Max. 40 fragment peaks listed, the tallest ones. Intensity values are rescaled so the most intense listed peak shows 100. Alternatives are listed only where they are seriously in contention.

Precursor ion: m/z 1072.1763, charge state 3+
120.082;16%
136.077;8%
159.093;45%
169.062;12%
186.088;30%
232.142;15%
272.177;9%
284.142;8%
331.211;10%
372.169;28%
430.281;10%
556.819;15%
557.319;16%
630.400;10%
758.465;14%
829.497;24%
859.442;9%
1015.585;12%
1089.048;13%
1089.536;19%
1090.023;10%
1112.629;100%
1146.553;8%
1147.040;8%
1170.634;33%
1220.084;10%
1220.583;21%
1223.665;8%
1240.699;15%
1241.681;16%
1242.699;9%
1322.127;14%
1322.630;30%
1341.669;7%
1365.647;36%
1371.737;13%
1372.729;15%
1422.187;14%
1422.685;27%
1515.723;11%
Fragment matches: imm. F (120.082), imm. Y (136.077), imm. W (159.093), b2-NH3 (169.062), b2 (186.088), y2 (232.142), int(PW) (284.142), y3 (331.211), b3 (372.169), y4 (430.281), y10 2+ (556.819), y10 2+ iso1 (557.319), y6 (630.400), y7 (758.465), y8 (829.497), y9 (1015.585), y19 2+ (1089.048), y10 (1112.629), y20 2+ (1146.553), y21 2+ (1220.084), y21 2+ iso1 (1220.583), y11-NH3 (1223.665), y11 (1240.699), y23 2+ (1322.127), y23 2+ iso1 (1322.630), y24 2+ (1365.647), y12 (1371.737), y12 iso1 (1372.729), y25 2+ (1422.187), y25 2+ iso1 (1422.685)
Possible peptides:
- GQWLSGFFDYGSFSEIMQPWAQTVVVGR + a sodium ion in place of a proton (+21.982 Da) (site open) - probable, 90%
Source protein: Acetyl-CoA carboxylase 1 (ACACA, Q13085) | Location: 1948-1975 | Species: Homo sapiens | Neutral mass: 3213.507 Da

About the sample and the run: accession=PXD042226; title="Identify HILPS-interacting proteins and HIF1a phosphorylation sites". The sample was prepared from Homo sapiens. Recorded for this sample: material: RNA pull-down eluate; treatment: bait: biotinylated antisense HILPS RNA (control). Protein digestion was performed with trypsin. Instrument = Q Exactive; fragmentation = HCD.